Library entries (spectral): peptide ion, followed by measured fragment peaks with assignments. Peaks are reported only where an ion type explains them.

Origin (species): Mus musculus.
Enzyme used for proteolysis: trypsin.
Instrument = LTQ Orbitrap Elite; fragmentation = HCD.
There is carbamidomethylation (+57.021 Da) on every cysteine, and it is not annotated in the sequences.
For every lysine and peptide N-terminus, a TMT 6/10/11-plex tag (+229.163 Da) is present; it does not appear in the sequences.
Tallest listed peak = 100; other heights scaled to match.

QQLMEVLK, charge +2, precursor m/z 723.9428
230.170:100% whole tag,
330.233:34% a1,
358.228:46% b1,
376.275:38% y1,
458.302:18% a2,
486.287:44% b2,
489.357:29% y2,
571.389:11% a3,
599.374:32% b3
ID confidence: near certain